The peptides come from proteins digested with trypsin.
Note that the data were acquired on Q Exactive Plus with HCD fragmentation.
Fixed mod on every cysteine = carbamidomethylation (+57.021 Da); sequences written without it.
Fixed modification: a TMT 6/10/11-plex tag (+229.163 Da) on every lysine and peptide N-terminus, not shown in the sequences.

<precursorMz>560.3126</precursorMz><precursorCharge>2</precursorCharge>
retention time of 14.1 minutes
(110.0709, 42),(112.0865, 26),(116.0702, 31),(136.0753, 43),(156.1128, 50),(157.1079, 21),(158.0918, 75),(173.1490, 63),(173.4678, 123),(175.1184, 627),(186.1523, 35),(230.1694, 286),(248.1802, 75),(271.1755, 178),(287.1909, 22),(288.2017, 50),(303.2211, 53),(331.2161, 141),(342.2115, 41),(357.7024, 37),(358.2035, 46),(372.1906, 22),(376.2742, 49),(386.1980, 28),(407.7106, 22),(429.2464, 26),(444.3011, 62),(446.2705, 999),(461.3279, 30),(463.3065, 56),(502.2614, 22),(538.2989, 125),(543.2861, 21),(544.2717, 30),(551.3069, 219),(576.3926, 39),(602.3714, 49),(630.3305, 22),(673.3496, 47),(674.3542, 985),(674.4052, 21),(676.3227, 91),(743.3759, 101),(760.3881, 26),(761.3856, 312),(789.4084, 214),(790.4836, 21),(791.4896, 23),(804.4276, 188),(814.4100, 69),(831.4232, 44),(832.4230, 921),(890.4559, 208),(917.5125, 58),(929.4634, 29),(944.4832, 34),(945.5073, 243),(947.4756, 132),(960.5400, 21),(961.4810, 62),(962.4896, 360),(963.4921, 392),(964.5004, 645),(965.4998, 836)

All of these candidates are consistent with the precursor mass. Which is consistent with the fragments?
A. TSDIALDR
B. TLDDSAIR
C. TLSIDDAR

B, TLDDSAIR. How many b and y ions match? 4 for A, 11 for B and 6 for C.

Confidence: 0.99
Assignments: Imm-R-17 at 112.0865 | y1-18 at 157.1079 | y1-17 at 158.0918 | y1 at 175.1184 | cleaved tag at 230.1694 | y2-17 at 271.1755 | y2 at 288.2017 | a1 at 303.2211 | b1 at 331.2161 | y3-17 at 342.2115 | y7-18^2 at 386.1980 | y4-17 at 429.2464 | b2 at 444.3011 | y4 at 446.2705 | y5-18 at 543.2861 | y5-17 at 544.2717 | p-18^2 at 551.3069 | b4 at 674.3542 | y6 at 676.3227 | b5-18 at 743.3759 | b5 at 761.3856 | y7 at 789.4084 | a6 at 804.4276 | b6-18 at 814.4100 | b6 at 832.4230 | a7 at 917.5125 | b7 at 945.5073